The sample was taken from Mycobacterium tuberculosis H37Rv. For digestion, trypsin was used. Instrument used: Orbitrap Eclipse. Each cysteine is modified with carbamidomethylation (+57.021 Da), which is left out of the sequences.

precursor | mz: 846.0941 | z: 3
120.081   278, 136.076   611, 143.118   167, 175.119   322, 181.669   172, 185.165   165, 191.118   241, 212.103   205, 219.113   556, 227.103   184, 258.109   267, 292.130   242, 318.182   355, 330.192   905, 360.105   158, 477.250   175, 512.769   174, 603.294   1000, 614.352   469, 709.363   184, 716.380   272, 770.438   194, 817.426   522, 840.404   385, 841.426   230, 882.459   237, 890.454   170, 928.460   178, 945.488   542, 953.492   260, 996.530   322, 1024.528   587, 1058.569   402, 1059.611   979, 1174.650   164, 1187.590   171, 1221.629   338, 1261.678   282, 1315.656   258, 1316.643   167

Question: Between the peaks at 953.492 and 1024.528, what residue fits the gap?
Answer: Between the peaks lies a gap of 71.036, matching alanine (A), for which the residue mass is 71.037.

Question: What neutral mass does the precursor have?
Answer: Subtract 1.00728 from the m/z and multiply the result by 3: 2535.260 Da.

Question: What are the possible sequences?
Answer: AGRPTPEMLAYQYLQTLPEMAR [confident, 99%]

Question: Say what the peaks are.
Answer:
y1+ +R	175.119
y5+	603.294
y6+ +L	716.380
y7+ +T	817.426
y8+ +Q	945.488
y9+ +L	1058.569
y10+ +Y	1221.629
b7+	709.363
b8+ +M	840.404
b9+ +L	953.492
b9++	477.250
b10+ +A	1024.528
b10++	512.769
b11+ +Y	1187.590
b12+ +Q	1315.656
y8-NH3+	928.460
a10+	996.530
int PE	227.103
int YQ	292.130
imm Y	136.076